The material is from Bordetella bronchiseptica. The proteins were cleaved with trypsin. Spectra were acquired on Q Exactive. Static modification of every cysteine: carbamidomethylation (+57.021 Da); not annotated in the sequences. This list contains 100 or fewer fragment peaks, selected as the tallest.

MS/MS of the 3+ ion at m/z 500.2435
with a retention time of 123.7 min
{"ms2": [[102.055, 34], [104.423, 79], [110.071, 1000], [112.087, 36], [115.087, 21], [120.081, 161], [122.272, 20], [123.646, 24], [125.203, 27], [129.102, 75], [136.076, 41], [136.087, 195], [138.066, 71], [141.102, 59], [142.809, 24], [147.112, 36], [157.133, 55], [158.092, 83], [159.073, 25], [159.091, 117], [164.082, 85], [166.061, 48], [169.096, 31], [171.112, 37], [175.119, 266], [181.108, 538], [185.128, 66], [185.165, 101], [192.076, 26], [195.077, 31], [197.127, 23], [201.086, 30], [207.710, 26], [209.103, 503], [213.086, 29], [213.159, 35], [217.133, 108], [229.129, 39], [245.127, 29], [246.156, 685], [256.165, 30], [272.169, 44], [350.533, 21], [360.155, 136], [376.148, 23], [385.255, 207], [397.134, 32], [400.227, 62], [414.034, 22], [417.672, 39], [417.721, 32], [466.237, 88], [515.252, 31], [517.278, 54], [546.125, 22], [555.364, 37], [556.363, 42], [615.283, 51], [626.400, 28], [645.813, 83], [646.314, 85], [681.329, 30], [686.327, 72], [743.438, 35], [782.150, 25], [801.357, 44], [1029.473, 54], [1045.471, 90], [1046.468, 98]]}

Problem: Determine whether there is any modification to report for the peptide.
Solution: No, nothing to report.

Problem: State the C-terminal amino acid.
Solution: Arginine (R)

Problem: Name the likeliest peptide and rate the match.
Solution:
1. HAPFDLWDRDAR 99%

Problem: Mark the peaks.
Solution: 175.119 -> y1; 246.156 -> y2; 517.278 -> y4; 466.237 -> y7²⁺; 645.813 -> y10²⁺; 209.103 -> b2; 681.329 -> b6; 158.092 -> y1-NH3; 229.129 -> y2-NH3; 615.283 -> y5-NH3; 801.357 -> y6-NH3; 1029.473 -> y8-NH3; 181.108 -> a2; 141.102 -> int. AP-CO; 169.096 -> int. AP; 217.133 -> int. PF-CO; 245.127 -> int. PF; 360.155 -> int. PFD; 110.071 -> immonium H; 112.087 -> immonium R-NH3; 120.081 -> immonium F; 159.091 -> immonium W; 646.314 -> y10²⁺ 13C

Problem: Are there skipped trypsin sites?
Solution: The missed-cleavage count is 1, with no cut after R9.

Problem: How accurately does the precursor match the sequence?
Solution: Calculated m/z 500.2444 implies an error of -1.8 ppm.

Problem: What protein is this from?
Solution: Chaperone protein HtpG (htpG, Q7WQ31), residues 293 to 304.

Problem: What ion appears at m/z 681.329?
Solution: m/z 681.329 is identified as b6, representing the first 6 residues (HAPFDL), charge 1+.